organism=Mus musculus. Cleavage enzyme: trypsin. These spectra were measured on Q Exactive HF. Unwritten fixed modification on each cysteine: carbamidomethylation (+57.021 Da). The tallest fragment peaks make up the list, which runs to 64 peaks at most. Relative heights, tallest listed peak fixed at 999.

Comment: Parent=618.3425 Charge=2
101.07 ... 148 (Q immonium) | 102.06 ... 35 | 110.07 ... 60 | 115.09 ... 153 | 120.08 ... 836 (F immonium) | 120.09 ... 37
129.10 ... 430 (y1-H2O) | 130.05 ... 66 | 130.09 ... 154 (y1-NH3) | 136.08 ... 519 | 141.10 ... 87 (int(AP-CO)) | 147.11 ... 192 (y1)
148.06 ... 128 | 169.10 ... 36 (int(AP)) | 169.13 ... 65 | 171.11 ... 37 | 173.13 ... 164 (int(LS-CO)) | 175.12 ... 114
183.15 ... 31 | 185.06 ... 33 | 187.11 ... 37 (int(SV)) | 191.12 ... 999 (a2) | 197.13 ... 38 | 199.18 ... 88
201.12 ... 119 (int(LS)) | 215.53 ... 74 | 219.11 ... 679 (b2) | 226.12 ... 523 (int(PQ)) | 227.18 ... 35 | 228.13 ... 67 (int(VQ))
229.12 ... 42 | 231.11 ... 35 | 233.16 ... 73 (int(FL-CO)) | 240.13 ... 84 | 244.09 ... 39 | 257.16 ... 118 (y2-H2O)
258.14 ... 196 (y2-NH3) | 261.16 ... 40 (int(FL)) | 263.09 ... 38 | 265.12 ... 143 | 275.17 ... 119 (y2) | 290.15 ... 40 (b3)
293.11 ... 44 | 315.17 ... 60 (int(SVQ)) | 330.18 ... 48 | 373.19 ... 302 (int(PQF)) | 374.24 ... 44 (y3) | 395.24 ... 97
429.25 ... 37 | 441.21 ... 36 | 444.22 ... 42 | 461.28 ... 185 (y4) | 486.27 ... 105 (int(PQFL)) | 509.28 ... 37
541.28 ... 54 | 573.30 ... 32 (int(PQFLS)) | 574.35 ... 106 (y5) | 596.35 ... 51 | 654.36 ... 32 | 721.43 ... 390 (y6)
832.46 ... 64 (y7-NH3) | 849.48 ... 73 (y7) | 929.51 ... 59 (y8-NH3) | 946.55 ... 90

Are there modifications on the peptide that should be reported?
No, none.

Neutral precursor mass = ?
The value is 1234.670 Da, the product of (m/z − 1.00728) and 2.

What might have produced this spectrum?
AFAPQFLSVQK
Chance of being right: 99%